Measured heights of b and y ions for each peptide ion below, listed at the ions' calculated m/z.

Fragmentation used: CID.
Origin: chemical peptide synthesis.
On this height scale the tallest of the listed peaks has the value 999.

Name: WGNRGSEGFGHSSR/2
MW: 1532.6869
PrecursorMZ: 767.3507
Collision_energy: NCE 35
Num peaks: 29
262.151 20 y(2)
349.183 40 y(3)
358.151 20 b(3)
438.702 50 y(8)²⁺
486.242 110 y(4)
496.223 20 b(9)²⁺
510.728 40 y(10)²⁺
514.252 130 b(4)
524.733 150 b(10)²⁺
543.263 140 y(5)
571.274 50 b(5)
588.779 999 y(11)²⁺
636.779 70 b(12)²⁺
645.800 110 y(12)²⁺
658.306 140 b(6)
674.311 40 y(13)²⁺
680.295 100 b(13)²⁺
690.332 80 y(6)
747.353 649 y(7)
787.348 330 b(7)
844.370 20 b(8)
876.396 100 y(8)
963.428 140 y(9)
991.438 80 b(9)
1020.449 410 y(10)
1048.459 140 b(10)
1185.518 90 b(11)
1272.550 20 b(12)
1359.583 70 b(13)

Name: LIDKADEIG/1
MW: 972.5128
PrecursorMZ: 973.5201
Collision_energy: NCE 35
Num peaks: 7
470.297 30 b(4)
541.334 80 b(5)
632.325 30 y(6)
656.361 160 b(6)
747.352 70 y(7)
785.404 290 b(7)
898.488 999 b(8)

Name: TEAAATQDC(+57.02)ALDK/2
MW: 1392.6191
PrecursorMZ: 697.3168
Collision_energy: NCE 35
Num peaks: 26
231.098 123 b(2)
262.140 138 y(2)
302.135 215 b(3)
373.172 215 b(4)
375.224 92 y(3)
425.192 31 y(7)²⁺
444.209 215 b(5)
446.261 92 y(4)
475.716 31 y(8)²⁺
511.235 77 y(9)²⁺
545.257 92 b(6)
582.272 446 y(11)²⁺
606.292 184 y(5)
646.793 123 y(12)²⁺
673.315 323 b(7)
721.319 446 y(6)
788.342 169 b(8)
849.377 400 y(7)
948.373 77 b(9)
950.425 999 y(8)
1019.410 77 b(10)
1021.462 599 y(9)
1092.499 307 y(10)
1132.494 169 b(11)
1163.536 292 y(11)
1247.521 108 b(12)

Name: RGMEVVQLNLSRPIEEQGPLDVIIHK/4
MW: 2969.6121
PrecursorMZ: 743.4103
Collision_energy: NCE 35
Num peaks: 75
242.150 10 y(6)³⁺
284.172 80 y(2)
305.208 20 y(5)²⁺
331.203 20 y(9)³⁺
336.679 90 b(6)²⁺
345.170 20 b(3)
362.721 30 y(6)²⁺
397.256 100 y(3)
400.708 30 b(7)²⁺
416.903 10 y(11)³⁺
457.250 100 b(8)²⁺
461.922 30 b(12)³⁺
467.790 470 y(8)²⁺
474.213 120 b(4)
494.273 20 b(13)³⁺
496.300 430 y(9)²⁺
497.612 70 y(13)³⁺
510.340 130 y(4)
514.271 120 b(9)²⁺
531.968 40 b(14)³⁺
560.330 40 y(10)²⁺
570.813 320 b(10)²⁺
573.281 450 b(5)
574.982 70 b(15)³⁺
581.997 30 y(15)³⁺
609.408 190 y(5)
611.007 70 y(16)³⁺
614.329 50 b(11)²⁺
617.996 20 b(16)³⁺
624.851 130 y(11)²⁺
648.702 20 y(17)³⁺
660.683 30 b(17)³⁺
672.350 350 b(6)
679.690 430 b(18)³⁺
686.716 140 y(18)³⁺
689.372 30 y(12)²⁺
692.380 649 b(12)²⁺
712.041 90 b(19)³⁺
724.435 559 y(6)
749.735 10 b(20)³⁺
767.097 60 y(20)³⁺
788.078 20 b(21)³⁺
794.441 90 y(14)²⁺
797.448 290 b(14)²⁺
800.408 519 b(7)
821.100 30 b(22)³⁺
833.143 20 y(22)³⁺
837.519 140 y(7)
858.795 50 b(23)³⁺
861.970 529 b(15)²⁺
872.491 50 y(15)²⁺
896.490 40 b(24)³⁺
913.492 230 b(8)
916.007 250 y(16)²⁺
919.837 30 y(24)³⁺
926.491 659 b(16)²⁺
934.572 559 y(8)
938.844 10 y(25)³⁺
942.176 170 b(25)³⁺
972.549 260 y(17)²⁺
990.520 869 b(17)²⁺
991.594 829 y(9)
1019.031 999 b(18)²⁺
1027.535 100 b(9)
1029.571 579 y(18)²⁺
1067.557 40 b(19)²⁺
1086.113 350 y(19)²⁺
1119.652 20 y(10)
1124.099 50 b(20)²⁺
1140.619 30 b(10)
1150.142 70 y(20)²⁺
1181.613 190 b(21)²⁺
1231.147 30 b(22)²⁺
1248.695 30 y(11)
1287.689 30 b(23)²⁺

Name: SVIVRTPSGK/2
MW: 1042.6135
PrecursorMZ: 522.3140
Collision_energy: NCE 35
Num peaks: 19
187.108 164 b(2)
204.134 45 y(2)
291.166 15 y(3)
300.192 134 b(3)
372.722 104 y(7)²⁺
388.219 104 y(4)
399.260 15 b(4)
420.751 104 b(8)²⁺
429.264 999 y(8)²⁺
449.261 60 b(9)²⁺
478.798 119 y(9)²⁺
489.267 179 y(5)
555.361 104 b(5)
645.368 268 y(6)
656.409 104 b(6)
744.436 492 y(7)
840.494 119 b(8)
857.520 537 y(8)
897.515 149 b(9)

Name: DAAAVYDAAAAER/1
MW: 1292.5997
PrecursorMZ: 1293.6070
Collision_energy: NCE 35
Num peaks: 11
588.310 490 y(6)
703.337 20 y(7)
777.341 20 b(8)
848.378 30 b(9)
866.400 10 y(8)
919.416 20 b(10)
965.469 20 y(9)
990.453 10 b(11)
1036.506 40 y(10)
1107.543 50 y(11)
1178.580 999 y(12)

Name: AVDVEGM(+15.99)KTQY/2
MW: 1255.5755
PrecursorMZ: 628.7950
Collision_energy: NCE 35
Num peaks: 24
182.081 20 y(1)
286.140 210 b(3)
310.140 110 y(2)
385.208 150 b(4)
411.187 50 y(3)
423.705 10 b(8)²⁺
436.695 20 y(7)²⁺
474.229 130 b(9)²⁺
486.229 70 y(8)²⁺
514.251 240 b(5)
538.258 999 b(10)²⁺
539.282 100 y(4)
543.742 150 y(9)²⁺
571.272 40 b(6)
593.276 30 y(10)²⁺
686.318 60 y(5)
718.308 110 b(7)
743.339 490 y(6)
846.403 120 b(8)
872.382 400 y(7)
947.450 370 b(9)
971.450 90 y(8)
1075.509 160 b(10)
1086.477 150 y(9)

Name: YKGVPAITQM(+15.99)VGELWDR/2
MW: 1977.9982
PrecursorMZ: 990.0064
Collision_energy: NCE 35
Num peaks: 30
448.255 80 b(4)
476.225 30 y(3)
589.309 50 y(4)
616.345 20 b(6)
695.855 10 b(13)²⁺
718.352 20 y(5)
729.429 70 b(7)
766.382 170 y(13)²⁺
775.373 80 y(6)
815.917 30 y(14)²⁺
830.477 30 b(8)
844.427 30 y(15)²⁺
874.442 40 y(7)
902.951 20 b(16)²⁺
908.475 20 y(16)²⁺
958.536 999 b(9)
1021.477 30 y(8)
1105.571 10 b(10)
1149.536 40 y(9)
1204.639 30 b(11)
1250.583 130 y(10)
1261.661 10 b(12)
1363.667 30 y(11)
1390.703 30 b(13)
1434.705 20 y(12)
1503.788 20 b(14)
1531.757 500 y(13)
1687.847 50 y(15)
1689.867 20 b(15)
1804.894 40 b(16)

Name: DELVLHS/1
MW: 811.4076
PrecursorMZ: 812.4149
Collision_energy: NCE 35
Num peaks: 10
243.109 130 y(2)
245.077 50 b(2)
356.193 220 y(3)
358.161 180 b(3)
455.261 80 y(4)
457.229 240 b(4)
568.345 130 y(5)
570.313 180 b(5)
697.388 170 y(6)
707.372 999 b(6)

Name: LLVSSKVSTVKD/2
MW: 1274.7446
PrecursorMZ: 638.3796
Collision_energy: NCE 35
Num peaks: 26
227.175 180 b(2)
262.140 120 y(2)
326.244 70 b(3)
361.208 30 y(3)
413.276 30 b(4)
432.245 20 y(8)²⁺
458.279 30 b(9)²⁺
462.256 100 y(4)
475.761 100 y(9)²⁺
500.308 30 b(5)
507.813 30 b(10)²⁺
525.295 999 y(10)²⁺
549.288 170 y(5)
571.861 70 b(11)²⁺
581.838 220 y(11)²⁺
628.403 100 b(6)
648.356 80 y(6)
727.471 110 b(7)
776.451 80 y(7)
814.503 70 b(8)
863.483 180 y(8)
915.551 70 b(9)
950.515 470 y(9)
1014.619 420 b(10)
1049.584 400 y(10)
1162.668 10 y(11)

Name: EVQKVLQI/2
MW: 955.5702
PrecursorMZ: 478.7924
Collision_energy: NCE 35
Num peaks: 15
229.118 37 b(2)
243.140 111 b(4)²⁺
260.160 278 y(2)
357.177 37 b(3)
364.737 37 y(6)²⁺
373.245 111 y(3)
413.245 999 b(7)²⁺
414.271 166 y(7)²⁺
472.313 37 y(4)
584.340 37 b(5)
600.408 92 y(5)
697.424 111 b(6)
728.466 92 y(6)
825.483 130 b(7)
827.535 462 y(7)